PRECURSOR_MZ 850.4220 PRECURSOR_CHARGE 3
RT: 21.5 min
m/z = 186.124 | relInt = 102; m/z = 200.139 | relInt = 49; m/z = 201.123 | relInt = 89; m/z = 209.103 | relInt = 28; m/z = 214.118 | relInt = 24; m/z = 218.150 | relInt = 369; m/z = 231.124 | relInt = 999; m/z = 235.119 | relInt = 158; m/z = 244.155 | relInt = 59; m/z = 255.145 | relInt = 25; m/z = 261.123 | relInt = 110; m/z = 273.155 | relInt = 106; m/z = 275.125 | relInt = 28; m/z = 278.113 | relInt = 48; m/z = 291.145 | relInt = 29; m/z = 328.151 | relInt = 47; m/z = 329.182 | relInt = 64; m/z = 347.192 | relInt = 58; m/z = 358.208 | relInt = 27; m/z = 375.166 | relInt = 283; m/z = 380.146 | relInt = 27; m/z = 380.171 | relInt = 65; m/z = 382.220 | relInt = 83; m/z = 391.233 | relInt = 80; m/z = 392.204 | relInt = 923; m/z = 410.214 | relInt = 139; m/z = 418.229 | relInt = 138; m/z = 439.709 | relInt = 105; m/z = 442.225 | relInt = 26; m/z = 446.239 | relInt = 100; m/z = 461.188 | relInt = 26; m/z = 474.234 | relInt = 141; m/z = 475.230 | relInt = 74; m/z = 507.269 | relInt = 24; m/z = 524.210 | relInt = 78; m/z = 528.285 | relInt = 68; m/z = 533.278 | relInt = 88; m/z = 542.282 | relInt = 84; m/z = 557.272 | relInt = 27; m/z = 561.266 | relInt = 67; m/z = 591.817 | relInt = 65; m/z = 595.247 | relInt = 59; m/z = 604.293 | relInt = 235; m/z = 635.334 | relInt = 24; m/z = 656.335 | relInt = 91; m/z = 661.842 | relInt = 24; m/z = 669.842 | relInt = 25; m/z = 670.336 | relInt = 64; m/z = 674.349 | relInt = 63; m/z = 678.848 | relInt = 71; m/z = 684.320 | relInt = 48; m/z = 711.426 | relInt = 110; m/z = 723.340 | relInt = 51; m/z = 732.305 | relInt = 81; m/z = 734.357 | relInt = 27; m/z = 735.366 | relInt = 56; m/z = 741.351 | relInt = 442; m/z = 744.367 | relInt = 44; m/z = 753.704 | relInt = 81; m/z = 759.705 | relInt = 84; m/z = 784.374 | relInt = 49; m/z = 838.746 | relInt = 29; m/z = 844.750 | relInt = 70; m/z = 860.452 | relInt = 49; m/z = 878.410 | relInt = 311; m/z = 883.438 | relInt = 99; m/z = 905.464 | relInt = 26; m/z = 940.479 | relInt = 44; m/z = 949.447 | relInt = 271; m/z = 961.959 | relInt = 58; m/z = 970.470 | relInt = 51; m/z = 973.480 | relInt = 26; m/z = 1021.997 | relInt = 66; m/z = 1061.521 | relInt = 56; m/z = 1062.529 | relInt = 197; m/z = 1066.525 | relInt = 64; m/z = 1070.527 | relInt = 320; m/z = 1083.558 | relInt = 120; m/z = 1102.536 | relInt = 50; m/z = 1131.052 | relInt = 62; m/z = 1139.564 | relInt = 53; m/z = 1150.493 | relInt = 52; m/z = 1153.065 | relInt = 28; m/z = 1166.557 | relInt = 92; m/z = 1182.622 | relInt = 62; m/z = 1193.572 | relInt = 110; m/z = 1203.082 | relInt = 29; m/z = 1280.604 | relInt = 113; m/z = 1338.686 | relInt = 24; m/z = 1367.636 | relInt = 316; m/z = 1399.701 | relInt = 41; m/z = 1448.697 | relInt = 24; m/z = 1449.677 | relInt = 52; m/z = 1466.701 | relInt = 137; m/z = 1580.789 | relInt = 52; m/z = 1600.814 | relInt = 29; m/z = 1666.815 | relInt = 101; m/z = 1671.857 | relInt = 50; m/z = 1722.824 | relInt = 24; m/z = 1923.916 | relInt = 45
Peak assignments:
218.150: y2+
347.192: y3+
418.229: y4+
604.293: y6+
741.351: y7+
878.410: y8+
439.709: y8++
949.447: y9+
475.230: y9++
1062.529: y10+
1193.572: y11+
1280.604: y12+
1367.636: y13+
684.320: y13++
1466.701: y14+
1666.815: y16+
940.479: y18++
1021.997: y19++
1070.527: y20++
759.705: y21+++
273.155: b3+
410.214: b4+
507.269: b5+
670.336: b6+
784.374: b7+
883.438: b8+
442.225: b8++
970.470: b9+
1083.558: b10+
542.282: b10++
1182.622: b11+
591.817: b11++
635.334: b12++
678.848: b13++
744.367: b14++
1600.814: b15+
1671.857: b16+
973.480: b18++
1066.525: b20++
1166.557: b22++
200.139: y2-H2O+
201.123: y2-NH3+
329.182: y3-H2O+
723.340: y7-H2O+
1448.697: y14-H2O+
1449.677: y14-NH3+
1061.521: y20-H2O++
255.145: b3-H2O+
392.204: b4-H2O+
533.278: b10-H2O++
1338.686: b13-H2O+
669.842: b13-H2O++
735.366: b14-H2O++
382.220: a4+
844.750: precursor-NH3+++
186.124: int(GK)
209.103: int(AH)
214.118: int(NV)
235.119: int(HP)
261.123: int(PY)
275.125: int(HH)
278.113: int(YN)
375.166: int(PYN)
461.188: int(HHGE)
474.234: int(PYNV)
561.266: int(PYNVS)
674.349: int(PYNVSL)
Matches:
1. SGKHPYNVSLVSSMIAHHGEAEAK (prob. 0.99)
Modifications: none
Theoretical neutral mass: 2548.2493 Da
Share of listed intensity explained: 74%
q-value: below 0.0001
Source protein: Iron(III) ABC transporter, periplasmic iron-compound-binding protein (fbpA, B6EL20)
Residues: 158-181
Protein's organism: Aliivibrio salmonicida
Measured neutral mass: 2548.244 Da

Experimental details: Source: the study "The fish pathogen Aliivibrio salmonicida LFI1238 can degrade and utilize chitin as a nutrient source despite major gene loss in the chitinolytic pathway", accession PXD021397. The sample was prepared from Aliivibrio salmonicida LFI1238. The sample: strain: LFI1238; medium: minimal medium with 1% beta-chitin as sole carbon source; time: mid-exponential phase. The peptides result from digestion with trypsin. Fragmentation was carried out by HCD, with Q Exactive as the instrument.